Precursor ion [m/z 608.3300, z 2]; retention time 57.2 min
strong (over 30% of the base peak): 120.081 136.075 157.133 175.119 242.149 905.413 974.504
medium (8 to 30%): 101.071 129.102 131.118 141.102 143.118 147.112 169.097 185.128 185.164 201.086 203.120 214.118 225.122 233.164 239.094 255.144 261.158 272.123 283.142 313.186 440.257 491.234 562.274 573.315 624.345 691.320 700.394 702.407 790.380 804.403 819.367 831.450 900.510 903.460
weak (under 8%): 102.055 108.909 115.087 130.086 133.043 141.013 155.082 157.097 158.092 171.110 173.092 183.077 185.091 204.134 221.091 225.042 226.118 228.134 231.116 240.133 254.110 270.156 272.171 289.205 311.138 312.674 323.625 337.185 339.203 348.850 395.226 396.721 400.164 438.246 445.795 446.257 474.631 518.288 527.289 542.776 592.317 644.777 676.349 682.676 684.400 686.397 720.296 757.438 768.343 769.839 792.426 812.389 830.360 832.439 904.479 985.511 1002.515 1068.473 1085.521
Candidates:
- IQAVIEAGVC[Carbamidomethyl]R, almost certain
Modified residues: carbamidomethylation on C10 | Chemical formula: C51H90N16O16S | Theoretical neutral mass: 1214.6441 Da | Precursor error: +1.1 ppm | Cleavages seen: 7 of 10 | Protein: Importin subunit alpha (AXG93_154s1720, A0A176VIB3) | Protein positions: 277-287 | Organism: Marchantia polymorpha | Neutral mass: 1214.645 Da | Residues the ladder does not order: I1-Q2, G8-C10
Peak assignments:
imm(Q)	101.071
imm(E)	102.055
imm(C(cam))	133.043
y1-NH3	158.092
y1	175.119
b2-NH3	225.122
AGV internal	228.134
b2	242.149
b3	313.186
b4-NH3	395.226
y4	491.234
y10-H2O^2	542.776
y5	562.274
y6	691.320
y7	804.403
y8	903.460
y9	974.504

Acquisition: The sample analysed here came from Marchantia polymorpha. Sample details: run type: fraction series; material: thallus with rhizoids; pooled conditions: Tak-1, Tak-2, Mpfer-1, Mpmri-1; extract: strong cation exchange fractionation; fraction: SCX fraction 6. The protease used was trypsin. Fragment spectra were generated by HCD and measured on Q Exactive Plus.